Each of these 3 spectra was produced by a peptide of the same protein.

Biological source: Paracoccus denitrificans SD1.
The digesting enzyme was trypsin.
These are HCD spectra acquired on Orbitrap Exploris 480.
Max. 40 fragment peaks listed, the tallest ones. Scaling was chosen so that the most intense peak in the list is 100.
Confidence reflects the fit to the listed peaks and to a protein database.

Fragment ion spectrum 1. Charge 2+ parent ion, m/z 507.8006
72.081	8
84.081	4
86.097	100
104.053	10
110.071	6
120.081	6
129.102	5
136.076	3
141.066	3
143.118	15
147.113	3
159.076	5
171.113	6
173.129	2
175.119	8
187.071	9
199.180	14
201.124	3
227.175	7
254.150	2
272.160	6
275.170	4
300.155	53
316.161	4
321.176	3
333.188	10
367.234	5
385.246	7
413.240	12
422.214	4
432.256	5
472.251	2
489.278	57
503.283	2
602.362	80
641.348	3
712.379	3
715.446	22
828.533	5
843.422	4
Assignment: ADLIIGVGTR
Probability correct: 0.99
Peak assignments: 72.08 imm(V) | 86.10 imm(L/I) | 143.12 internal IG-CO | 159.08 a2 | 171.11 internal IG | 175.12 y1 | 187.07 b2 | 199.18 internal LI-CO | 227.18 internal LI | 272.16 a3 | 300.16 b3 | 316.16 y3-NH3 | 333.19 y3 | 385.25 a4 | 413.24 b4 | 432.26 y4 | 472.25 y5-NH3 | 489.28 y5 | 602.36 y6 | 715.45 y7 | 828.53 y8

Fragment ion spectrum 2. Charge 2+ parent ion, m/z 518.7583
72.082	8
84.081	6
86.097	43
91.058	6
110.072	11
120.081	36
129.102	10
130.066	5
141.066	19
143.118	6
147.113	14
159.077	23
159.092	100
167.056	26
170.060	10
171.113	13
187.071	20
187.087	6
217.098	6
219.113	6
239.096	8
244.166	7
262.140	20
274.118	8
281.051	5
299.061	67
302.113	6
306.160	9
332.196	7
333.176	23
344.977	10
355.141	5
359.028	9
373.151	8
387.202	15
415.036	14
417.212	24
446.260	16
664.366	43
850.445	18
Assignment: ADWFALADK
Probability correct: 0.99
Peak assignments: 84.08 imm(K-NH3) | 86.10 imm(L/I) | 120.08 imm(F) | 129.10 y1-H2O | 147.11 y1 | 159.08 a2 | 159.09 imm(W) | 187.07 b2 | 219.11 internal FA | 262.14 y2 | 274.12 internal DW-CO | 302.11 internal DW | 332.20 internal FAL | 333.18 y3 | 355.14 b3-H2O | 373.15 b3 | 417.21 y7-NH3++ | 446.26 y4 | 664.37 y6 | 850.45 y7

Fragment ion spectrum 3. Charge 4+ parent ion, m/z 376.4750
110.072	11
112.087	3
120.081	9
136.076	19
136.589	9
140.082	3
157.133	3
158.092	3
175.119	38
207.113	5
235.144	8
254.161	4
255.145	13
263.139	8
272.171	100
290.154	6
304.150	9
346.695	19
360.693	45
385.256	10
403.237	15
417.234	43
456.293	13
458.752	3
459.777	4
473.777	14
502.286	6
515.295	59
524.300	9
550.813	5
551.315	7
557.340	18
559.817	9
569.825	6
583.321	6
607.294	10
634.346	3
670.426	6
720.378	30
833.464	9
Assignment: ISRPEHLLTALPR
Probability correct: 0.99
Peak assignments: 110.07 imm(H) | 112.09 imm(R-NH3) | 136.59 y2++ | 158.09 y1-NH3 | 175.12 y1 | 254.16 y2-H2O | 255.15 y2-NH3 | 272.17 y2 | 360.69 b6++ | 385.26 y3 | 417.23 b7++ | 456.29 y4 | 473.78 b8++ | 515.30 b9-H2O++ | 524.30 b9++ | 550.81 b10-H2O++ | 557.34 y5 | 559.82 b10++ | 583.32 b5 | 670.43 y6 | 720.38 b6 | 833.46 b7

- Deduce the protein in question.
  3D-(3,5/4)-trihydroxycyclohexane-1,2-dione hydrolase (Pden_1675, A1B2M8).

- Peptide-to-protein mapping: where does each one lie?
  ISRPEHLLTALPR (154-166), ADLIIGVGTR (294-303), ADWFALADK (369-377).

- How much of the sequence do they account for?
  32 of 609 residues covered (5%).